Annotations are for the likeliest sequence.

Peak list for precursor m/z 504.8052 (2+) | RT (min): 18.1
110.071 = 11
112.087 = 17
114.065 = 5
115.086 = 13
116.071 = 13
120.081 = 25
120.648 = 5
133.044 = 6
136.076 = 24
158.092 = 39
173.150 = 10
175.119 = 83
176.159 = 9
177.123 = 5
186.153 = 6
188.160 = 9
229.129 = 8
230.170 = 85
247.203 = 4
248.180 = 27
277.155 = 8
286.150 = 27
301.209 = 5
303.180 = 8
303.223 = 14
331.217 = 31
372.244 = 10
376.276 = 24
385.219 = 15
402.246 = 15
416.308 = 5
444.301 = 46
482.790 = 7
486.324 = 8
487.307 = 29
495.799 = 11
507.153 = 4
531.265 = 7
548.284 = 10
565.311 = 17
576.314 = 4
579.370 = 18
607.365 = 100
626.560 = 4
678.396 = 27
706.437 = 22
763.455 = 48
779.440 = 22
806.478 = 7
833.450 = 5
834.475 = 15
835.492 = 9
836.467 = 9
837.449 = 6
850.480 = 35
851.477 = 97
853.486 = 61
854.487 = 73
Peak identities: b3 at 607.37 | intact tag at 230.17 | y1 at 175.12 | b5 at 763.46 | b2 at 444.30 | y1-NH3 at 158.09 | b1 at 331.22 | y6 at 678.40 | y3-NH3 at 286.15 | Imm-Y at 136.08 | b4 at 706.44 | a3 at 579.37 | y5 at 565.31 | Imm-R-NH3 at 112.09 | y4-NH3 at 385.22 | y4 at 402.25 | a1 at 303.22 | precursor-H2O 2+ at 495.80 | y5-NH3 at 548.28 | LY internal at 277.16 | y2-NH3 at 229.13 | y3 at 303.18 | a2 at 416.31
Sequence: [+229.1629]-TLYVGAR
Posterior probability: 99%
Next best: none
Elemental formula: C43[13C]4H78N11[15N]O12 | Calculated monoisotopic mass: 1007.5967 Da | Precursor error: -0.8 ppm | Explained intensity: 53% | Bond coverage: 6 of 6 | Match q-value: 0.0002 | Neutral mass: 1007.596 Da

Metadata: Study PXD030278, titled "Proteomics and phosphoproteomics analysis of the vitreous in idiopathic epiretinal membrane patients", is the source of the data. Species sampled: Homo sapiens. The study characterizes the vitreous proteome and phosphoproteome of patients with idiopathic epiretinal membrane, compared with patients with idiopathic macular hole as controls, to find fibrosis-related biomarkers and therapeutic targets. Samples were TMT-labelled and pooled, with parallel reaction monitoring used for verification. Protein cleavage by trypsin. Data were collected with HCD fragmentation on Orbitrap Exploris 480.